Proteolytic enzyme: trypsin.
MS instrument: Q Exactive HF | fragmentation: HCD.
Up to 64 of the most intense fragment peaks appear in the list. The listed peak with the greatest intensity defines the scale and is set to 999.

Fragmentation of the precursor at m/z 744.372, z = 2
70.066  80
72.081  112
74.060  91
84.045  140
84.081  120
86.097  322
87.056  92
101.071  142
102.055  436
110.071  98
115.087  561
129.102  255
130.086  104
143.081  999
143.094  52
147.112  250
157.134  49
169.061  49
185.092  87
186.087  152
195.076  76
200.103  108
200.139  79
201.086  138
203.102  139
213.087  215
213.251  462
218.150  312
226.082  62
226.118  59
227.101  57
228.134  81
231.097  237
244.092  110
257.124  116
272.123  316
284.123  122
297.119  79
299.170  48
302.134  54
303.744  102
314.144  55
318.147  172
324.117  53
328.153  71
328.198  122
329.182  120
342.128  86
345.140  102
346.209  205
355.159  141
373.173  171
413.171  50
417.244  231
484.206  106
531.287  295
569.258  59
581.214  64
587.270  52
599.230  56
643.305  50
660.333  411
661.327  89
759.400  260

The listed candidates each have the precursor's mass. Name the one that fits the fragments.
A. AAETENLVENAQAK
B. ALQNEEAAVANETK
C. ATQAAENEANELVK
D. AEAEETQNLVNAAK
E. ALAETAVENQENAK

Final answer: A, AAETENLVENAQAK.

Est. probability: 99%
Marked peaks: 143.081 b2, 115.087 a2, 102.055 immonium E, 660.333 y6, 86.097 immonium L/I, 272.123 b3, 218.150 y2, 531.287 y5, 759.400 y7, 129.102 y1-H2O, 147.112 y1, 231.097 int(ET), 417.244 y4, 213.087 int(ET-H2O), 346.209 y3, 373.173 b4, 186.087 int(NA), 101.071 immonium Q, 355.159 b4-H2O, 84.045 immonium E-H2O, 203.102 int(ET-CO), 201.086 int(AE), 284.123 int(AET-H2O), 328.198 y3-H2O, 84.081 immonium K-NH3, 329.182 y3-NH3, 72.081 immonium V, 244.092 int(EN), 200.103 int(AQ), 484.206 b5-H2O, 130.086 y1-NH3, 345.140 int(TEN), 87.056 immonium N, 74.060 immonium T, 228.134 int(NL), 200.139 y2-H2O, 226.082 int(EN-H2O), 599.230 b6-NH3, 314.144 int(NAQ), 302.134 int(AET), 643.305 y6-NH3